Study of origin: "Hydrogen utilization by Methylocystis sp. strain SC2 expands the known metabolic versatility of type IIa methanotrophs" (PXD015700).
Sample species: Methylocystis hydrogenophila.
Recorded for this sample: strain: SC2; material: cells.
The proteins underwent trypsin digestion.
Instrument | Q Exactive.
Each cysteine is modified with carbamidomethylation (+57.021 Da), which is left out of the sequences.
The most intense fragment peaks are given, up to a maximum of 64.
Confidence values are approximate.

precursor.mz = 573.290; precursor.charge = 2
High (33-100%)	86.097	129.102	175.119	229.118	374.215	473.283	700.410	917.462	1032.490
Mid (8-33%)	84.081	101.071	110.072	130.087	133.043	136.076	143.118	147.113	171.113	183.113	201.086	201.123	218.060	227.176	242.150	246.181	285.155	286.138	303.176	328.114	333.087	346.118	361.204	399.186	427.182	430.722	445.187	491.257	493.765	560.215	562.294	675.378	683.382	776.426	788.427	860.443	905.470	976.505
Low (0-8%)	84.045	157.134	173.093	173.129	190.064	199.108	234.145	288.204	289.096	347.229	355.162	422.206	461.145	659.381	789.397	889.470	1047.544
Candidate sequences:
1. LDGCQVVAQR (prob. 99%)
Modified residues: only the fixed ones
Matched intensity: 57%
Bond coverage: 8 of 9
Precursor neutral mass: 1144.565 Da
Fragment assignments: Q-NH3 immonium (84.045), L/I immonium (86.097), Q immonium (101.071), C(cam) immonium (133.043), y1 (175.119), int(GC-CO) (190.064), a2 (201.123), int(GC) (218.060), b2 (229.118), b3 (286.138), int(CQ) (289.096), y2 (303.176), int(DGC) (333.087), int(GCQ) (346.118), y3 (374.215), y7-NH3++ (422.206), y7++ (430.722), int(GCQV) (445.187), int(DGCQ) (461.145), y4 (473.283), y6-NH3 (683.382), y6 (700.410), y7 (860.443), y8 (917.462), y9 (1032.490)
Probable co-eluting peptide: VAAETLATTNR, 2+, precursor 573.81. Ions: b2 (171.113), b3 (242.150), y4 (491.257), y5 (562.294), y6 (675.378), y7 (776.426), y8 (905.470), y9 (976.505), y10 (1047.544)